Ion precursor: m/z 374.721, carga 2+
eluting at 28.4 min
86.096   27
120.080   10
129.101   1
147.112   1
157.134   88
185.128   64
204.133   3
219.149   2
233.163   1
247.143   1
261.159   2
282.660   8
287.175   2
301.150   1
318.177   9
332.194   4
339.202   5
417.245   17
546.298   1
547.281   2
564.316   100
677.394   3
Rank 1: ALVFGNK [70%] / ALFVGNK [30%]
The peaks leave doubt about the order of one residue pair.
Annotated peaks for the leading candidate: {"L/I immonium": 86.096, "F immonium": 120.080, "y1-18": 129.101, "y1": 147.112, "a2": 157.134, "b2": 185.128, "internal-VF-28": 219.149, "internal-VF": 247.143, "y2": 261.159, "y5^2": 282.660, "y3-17": 301.150, "y3": 318.177, "y6^2": 339.202, "y5-17": 547.281, "y5": 564.316, "y6": 677.394}

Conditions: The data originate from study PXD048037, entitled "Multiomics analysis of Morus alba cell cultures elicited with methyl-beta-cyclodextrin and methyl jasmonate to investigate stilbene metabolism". Taxon: Morus alba. Experimental condition: material: suspension culture cells; extract: total protein, phenol extraction, tryptic digest. Digestion protease: trypsin. The spectra come from 6550 iFunnel Q-TOF LC/MS, and fragmentation was by CID.